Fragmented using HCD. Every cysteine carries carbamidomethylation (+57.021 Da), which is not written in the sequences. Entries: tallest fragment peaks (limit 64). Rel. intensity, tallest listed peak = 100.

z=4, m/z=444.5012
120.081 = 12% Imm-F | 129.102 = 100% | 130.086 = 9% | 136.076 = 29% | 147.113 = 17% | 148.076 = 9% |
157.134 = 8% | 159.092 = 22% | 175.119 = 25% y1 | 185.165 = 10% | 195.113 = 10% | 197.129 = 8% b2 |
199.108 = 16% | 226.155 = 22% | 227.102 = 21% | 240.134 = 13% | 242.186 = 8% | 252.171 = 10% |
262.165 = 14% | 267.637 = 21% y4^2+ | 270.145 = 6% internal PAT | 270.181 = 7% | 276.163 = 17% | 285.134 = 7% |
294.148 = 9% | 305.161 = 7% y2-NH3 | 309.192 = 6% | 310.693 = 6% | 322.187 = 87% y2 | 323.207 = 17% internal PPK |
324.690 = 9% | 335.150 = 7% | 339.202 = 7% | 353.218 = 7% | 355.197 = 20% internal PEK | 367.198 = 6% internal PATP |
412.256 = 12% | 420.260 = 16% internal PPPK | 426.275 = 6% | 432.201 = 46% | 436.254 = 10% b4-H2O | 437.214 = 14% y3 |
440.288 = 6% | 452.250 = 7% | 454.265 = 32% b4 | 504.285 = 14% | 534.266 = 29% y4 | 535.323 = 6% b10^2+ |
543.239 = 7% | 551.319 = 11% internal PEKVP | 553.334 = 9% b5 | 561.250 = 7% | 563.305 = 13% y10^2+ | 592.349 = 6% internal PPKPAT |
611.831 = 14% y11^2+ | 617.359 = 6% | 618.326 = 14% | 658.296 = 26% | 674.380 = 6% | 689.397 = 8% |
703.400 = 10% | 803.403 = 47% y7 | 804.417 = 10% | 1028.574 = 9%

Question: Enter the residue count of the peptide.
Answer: 16 amino acid residues.

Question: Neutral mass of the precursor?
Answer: M = (m/z − 1.00728) × 4 = 1773.976 Da.

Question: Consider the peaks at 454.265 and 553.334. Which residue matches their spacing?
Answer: The difference is 99.069, which corresponds to valine (V), residue mass 99.068.

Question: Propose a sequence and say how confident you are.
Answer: VPEKVPPPKPATPDFR [0.99]

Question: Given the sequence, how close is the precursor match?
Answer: Against the calculated m/z of 444.5017, the error is -1.2 ppm.

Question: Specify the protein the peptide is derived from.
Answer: Myosin light chain kinase, smooth muscle (MYLK, Q15746), residues 967 to 982.

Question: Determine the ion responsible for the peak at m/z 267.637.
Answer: You are looking at y4^2+ at m/z 267.637, which corresponds to the last 4 residues (PDFR), charge 2+.